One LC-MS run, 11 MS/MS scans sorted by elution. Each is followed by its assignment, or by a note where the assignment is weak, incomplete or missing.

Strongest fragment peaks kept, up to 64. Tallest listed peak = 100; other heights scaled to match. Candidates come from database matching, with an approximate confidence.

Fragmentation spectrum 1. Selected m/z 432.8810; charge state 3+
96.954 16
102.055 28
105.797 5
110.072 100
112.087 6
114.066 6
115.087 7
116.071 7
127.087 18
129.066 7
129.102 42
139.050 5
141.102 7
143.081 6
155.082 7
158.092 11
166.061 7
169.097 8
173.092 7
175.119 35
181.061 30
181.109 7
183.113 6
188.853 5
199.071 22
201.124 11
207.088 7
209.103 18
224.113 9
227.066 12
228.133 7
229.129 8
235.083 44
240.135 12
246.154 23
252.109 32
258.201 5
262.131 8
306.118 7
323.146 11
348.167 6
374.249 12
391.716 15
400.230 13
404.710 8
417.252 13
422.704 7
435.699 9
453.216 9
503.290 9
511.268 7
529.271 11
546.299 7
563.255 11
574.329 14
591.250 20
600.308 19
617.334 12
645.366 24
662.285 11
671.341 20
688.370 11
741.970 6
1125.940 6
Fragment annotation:
110.072: Imm-H
175.119: y1
252.109: internal-NH
102.055: a1
246.154: y2
591.250: b5-H2O
671.341: y6-NH3
600.308: y5-NH3
209.103: internal-HA
400.230: y3-NH3
417.252: y3
617.334: y5
227.066: b2-H2O
529.271: y4-NH3
158.092: y1-NH3
662.285: b6-H2O
688.370: y6
323.146: internal-NHA
224.113: internal-NH-CO
229.129: y2-NH3
404.710: y7-NH3++
181.109: internal-HA-CO
115.087: internal-AA-CO
546.299: y4
228.133: internal-IN
112.087: Imm-R-NH3
143.081: internal-AA
Sequences that fit:
#1 EDINHAAEK[Carbamyl]AR 0.90
Mods: carbamylation on K9 | Monoisotopic mass: 1295.6218 Da | Mass error: -0.5 ppm

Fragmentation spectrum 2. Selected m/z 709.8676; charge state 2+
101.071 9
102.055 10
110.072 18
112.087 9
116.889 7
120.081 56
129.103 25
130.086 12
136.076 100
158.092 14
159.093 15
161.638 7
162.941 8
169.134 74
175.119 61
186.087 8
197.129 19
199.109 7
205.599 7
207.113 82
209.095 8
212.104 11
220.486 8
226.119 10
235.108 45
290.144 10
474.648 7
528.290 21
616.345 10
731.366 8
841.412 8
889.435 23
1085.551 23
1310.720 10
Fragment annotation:
136.076: Imm-Y
207.113: a2
169.134: internal-VP-CO
175.119: y1
235.108: b2
1085.551: y10
889.435: y8
197.129: internal-VP
158.092: y1-NH3
290.144: y2
102.055: Imm-E
112.087: Imm-R-NH3
731.366: y6
186.087: internal-AN
Sequences that fit:
#1 AYVPVSANVVEN[Deamidated]R 0.85
#2 AYVPVSAN[Deamidated]VVENR 0.10
Same sequence; the site is what is uncertain.
Mods: deamidation on N12 | Monoisotopic mass: 1417.7201 Da | Mass error: +0.4 ppm

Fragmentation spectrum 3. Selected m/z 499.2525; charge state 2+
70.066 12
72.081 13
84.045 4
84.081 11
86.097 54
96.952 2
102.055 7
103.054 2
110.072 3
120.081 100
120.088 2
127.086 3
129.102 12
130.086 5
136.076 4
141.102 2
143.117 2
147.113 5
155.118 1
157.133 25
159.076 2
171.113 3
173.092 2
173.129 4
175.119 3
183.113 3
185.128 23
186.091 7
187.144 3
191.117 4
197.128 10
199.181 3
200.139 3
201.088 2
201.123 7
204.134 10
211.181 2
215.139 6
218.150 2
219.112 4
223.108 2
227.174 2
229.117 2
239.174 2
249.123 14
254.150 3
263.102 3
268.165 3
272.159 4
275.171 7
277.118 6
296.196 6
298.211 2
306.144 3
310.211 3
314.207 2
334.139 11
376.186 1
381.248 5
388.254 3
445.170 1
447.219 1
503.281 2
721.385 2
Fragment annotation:
120.081: Imm-F
86.097: Imm-L/I
157.133: internal-LA-CO
185.128: internal-LA
249.123: a2
129.102: y1-H2O
84.081: Imm-K-NH3
102.055: Imm-E
201.123: y2-NH3
277.118: b2
147.113: y1
130.086: y1-NH3
191.117: internal-AF-CO
84.045: Imm-E-H2O
219.112: internal-AF
200.139: y2-H2O
503.281: y4
173.092: internal-EA-CO
218.150: y2
721.385: y6
314.207: y3-NH3
201.088: internal-EA
Sequences that fit:
#1 FEAFD[Carbamidomethyl]LAK 0.40

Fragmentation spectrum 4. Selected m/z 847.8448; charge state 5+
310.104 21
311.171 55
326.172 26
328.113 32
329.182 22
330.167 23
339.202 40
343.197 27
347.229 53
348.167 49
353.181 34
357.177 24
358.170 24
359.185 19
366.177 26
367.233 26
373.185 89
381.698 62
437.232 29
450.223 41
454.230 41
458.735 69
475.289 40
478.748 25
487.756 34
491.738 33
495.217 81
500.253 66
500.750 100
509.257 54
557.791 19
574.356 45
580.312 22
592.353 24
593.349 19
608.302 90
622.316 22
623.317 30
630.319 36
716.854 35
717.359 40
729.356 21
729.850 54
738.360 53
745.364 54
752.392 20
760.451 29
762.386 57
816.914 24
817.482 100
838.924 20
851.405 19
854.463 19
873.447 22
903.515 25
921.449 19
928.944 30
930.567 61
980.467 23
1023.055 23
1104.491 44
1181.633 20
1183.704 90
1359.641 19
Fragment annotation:
500.750: b8-NH3++
817.482: y8
608.302: b5
1183.704: y12
373.185: b6++
495.217: b4
458.735: b7++
500.253: b8-H2O++
930.567: y9
311.171: internal-VQT-H2O
509.257: b8++
745.364: b6
729.850: b12-NH3++
738.360: b12++
347.229: y3
348.167: b3-H2O
574.356: y5
454.230: b11+++
450.223: b7-NH3++
475.289: y4
630.319: b10++
928.944: b16-NH3++
760.451: y7
343.197: internal-GSVV
367.233: internal-PGVI
366.177: b3
903.515: y17++
357.177: internal-SPTA
358.170: internal-TQQ
592.353: y12++
1023.055: y19-NH3++
330.167: internal-TDL
329.182: internal-VQT
580.312: a5
729.356: b12-H2O++
1181.633: y22++
Sequences that fit:
#1 HVEEIHK[Carbamyl]TIETDLSPTATQQQHVEEKPGVIGSVVQTVK 0.15
#2 HVEEIHKTIETDLSPTATQQQHVEEK[Carbamyl]PGVIGSVVQTVK 0.10
Same sequence; the site is what is uncertain.

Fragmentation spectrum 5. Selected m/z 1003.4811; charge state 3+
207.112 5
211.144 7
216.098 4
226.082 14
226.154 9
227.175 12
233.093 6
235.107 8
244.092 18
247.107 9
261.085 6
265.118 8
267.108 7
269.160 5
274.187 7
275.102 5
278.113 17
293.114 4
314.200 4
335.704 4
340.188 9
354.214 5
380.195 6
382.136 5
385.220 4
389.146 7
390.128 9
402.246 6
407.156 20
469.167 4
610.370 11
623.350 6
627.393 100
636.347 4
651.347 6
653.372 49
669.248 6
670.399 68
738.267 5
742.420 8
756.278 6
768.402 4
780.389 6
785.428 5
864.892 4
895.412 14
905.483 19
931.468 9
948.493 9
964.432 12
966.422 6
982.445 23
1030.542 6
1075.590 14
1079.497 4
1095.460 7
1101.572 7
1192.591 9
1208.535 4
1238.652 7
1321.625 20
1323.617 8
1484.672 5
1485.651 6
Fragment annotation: none
Sequences that fit: no reliable match

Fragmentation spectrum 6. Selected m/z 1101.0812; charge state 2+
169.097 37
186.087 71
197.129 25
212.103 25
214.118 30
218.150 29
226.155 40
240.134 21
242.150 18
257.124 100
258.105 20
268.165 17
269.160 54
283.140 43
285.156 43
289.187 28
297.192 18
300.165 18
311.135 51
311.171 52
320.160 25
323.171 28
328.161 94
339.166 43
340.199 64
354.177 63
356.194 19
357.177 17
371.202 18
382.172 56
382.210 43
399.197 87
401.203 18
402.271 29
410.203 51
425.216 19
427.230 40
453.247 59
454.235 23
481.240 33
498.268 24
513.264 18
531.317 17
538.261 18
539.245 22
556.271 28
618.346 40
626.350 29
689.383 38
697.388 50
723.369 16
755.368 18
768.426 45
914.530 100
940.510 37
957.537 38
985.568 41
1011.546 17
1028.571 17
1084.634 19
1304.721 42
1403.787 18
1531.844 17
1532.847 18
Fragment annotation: none
Sequences that fit: no peptide assigned

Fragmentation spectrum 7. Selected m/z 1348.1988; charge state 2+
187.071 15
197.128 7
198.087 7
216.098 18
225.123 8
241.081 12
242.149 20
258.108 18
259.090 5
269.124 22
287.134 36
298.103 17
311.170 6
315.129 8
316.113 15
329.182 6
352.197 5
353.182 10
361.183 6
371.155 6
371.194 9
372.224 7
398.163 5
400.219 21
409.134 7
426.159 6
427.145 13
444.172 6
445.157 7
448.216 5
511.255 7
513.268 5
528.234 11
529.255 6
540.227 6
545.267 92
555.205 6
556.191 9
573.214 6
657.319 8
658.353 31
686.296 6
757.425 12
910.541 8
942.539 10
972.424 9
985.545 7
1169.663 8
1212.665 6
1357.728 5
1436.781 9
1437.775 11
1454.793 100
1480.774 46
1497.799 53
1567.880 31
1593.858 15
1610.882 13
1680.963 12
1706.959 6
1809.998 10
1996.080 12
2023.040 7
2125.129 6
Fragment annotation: none
Sequences that fit: unknown

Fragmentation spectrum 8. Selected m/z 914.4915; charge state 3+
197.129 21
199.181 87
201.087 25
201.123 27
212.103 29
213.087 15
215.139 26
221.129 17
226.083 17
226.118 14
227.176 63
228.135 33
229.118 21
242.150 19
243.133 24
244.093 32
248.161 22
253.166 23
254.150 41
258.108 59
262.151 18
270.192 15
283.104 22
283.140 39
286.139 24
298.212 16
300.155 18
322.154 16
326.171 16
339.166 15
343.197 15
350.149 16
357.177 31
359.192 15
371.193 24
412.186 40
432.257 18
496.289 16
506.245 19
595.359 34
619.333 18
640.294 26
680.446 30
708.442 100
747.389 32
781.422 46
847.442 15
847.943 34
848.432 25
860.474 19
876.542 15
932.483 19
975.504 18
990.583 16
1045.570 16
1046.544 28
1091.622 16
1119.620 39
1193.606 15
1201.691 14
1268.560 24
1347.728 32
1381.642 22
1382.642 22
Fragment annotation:
708.442: b6
412.186: internal-PANE
283.140: internal-PAN
1119.620: b10
595.359: b5
1347.728: b12
747.389: y7
357.177: internal-NEI
680.446: a6
1046.544: y10
640.294: internal-PANEID
371.193: internal-GALE
286.139: internal-DIG
253.166: b2-NH3
248.161: y2
932.483: b17-NH3++
860.474: y8
506.245: y4
242.150: internal-IGA
975.504: y9
619.333: y5
300.155: internal-ADI
496.289: b4
990.583: b9
1091.622: a10
326.171: internal-PEV
339.166: internal-NEI-H2O
270.192: b2
359.192: y3-H2O
1193.606: y11
876.542: b8
Sequences that fit:
#1 IRPEVIPANEIDVTFADIGALEETK isolated at M+1 0.90
Mods: none | Monoisotopic mass: 2739.4331 Da

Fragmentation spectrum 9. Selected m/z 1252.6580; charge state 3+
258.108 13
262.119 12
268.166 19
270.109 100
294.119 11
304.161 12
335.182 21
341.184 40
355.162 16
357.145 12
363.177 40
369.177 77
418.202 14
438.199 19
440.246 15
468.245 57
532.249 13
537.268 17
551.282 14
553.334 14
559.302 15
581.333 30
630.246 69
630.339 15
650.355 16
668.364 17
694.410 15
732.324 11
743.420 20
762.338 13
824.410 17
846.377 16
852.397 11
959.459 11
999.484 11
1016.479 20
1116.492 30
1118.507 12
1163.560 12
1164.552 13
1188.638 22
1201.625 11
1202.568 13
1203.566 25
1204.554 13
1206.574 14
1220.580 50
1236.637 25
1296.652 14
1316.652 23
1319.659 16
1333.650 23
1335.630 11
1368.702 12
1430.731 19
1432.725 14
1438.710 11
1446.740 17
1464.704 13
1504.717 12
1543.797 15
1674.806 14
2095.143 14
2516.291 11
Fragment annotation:
1016.479: y9
668.364: b7
846.377: y7
650.355: b7-H2O
418.202: y3
551.282: b6-H2O
532.249: y4
304.161: y2
1163.560: y10
959.459: y8
732.324: y6
Sequences that fit:
#1 LSPGDVVIIPAGHPVAVSASSNLNLLAFGINAENNQ[Deamidated]R 0.50
#2 LSPGDVVIIPAGHPVAVSASSNLNLLAFGINAENNQR[Deamidated] 0.30
#3 LSPGDVVIIPAGHPVAVSASSNLNLLAFGINAENN[Deamidated]QR 0.05
Same sequence; the site is what is uncertain.

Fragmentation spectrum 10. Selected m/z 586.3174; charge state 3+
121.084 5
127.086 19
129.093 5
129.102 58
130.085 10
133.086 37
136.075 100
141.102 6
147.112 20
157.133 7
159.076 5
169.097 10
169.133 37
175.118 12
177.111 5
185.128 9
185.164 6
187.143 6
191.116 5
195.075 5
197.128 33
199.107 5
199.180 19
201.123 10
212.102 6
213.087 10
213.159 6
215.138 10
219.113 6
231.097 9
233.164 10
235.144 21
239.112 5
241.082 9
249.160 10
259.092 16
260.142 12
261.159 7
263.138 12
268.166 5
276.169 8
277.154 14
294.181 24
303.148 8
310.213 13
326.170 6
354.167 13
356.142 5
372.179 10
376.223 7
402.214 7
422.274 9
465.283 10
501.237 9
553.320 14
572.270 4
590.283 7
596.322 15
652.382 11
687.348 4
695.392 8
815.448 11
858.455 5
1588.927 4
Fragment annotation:
136.075: Imm-Y
129.102: y1-H2O
294.181: y2
147.112: y1
259.092: b2
596.322: y4
277.154: y2-NH3
354.167: b3-H2O
310.213: internal-PVL
465.283: y3
130.085: y1-NH3
372.179: b3
231.097: a2
501.237: b4-H2O
241.082: b2-H2O
276.169: y2-H2O
695.392: y5
376.223: internal-VLY
590.283: b5
402.214: internal-VMK[Carbamyl]
858.455: y6
268.166: internal-APV
572.270: b5-H2O
Sequences that fit:
#1 EELFAPVLYVMK[Carbamyl]FK 0.90
Mods: carbamylation on K12 | Monoisotopic mass: 1755.9270 Da | Mass error: +1.9 ppm

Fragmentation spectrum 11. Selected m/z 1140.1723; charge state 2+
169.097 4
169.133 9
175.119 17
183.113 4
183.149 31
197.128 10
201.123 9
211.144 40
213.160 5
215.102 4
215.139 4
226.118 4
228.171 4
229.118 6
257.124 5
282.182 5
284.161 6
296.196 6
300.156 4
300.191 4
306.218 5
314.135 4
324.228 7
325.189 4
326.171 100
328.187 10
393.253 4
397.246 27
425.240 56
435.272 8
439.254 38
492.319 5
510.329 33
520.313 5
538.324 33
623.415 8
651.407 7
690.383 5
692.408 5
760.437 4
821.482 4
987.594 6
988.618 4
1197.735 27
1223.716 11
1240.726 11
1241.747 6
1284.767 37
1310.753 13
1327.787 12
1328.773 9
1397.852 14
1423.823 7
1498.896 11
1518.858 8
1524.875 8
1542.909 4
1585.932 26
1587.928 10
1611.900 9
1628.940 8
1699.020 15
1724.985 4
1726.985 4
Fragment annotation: none
Sequences that fit: no confident match

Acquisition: Cleavage enzyme: trypsin. For these spectra the fragmentation method was HCD.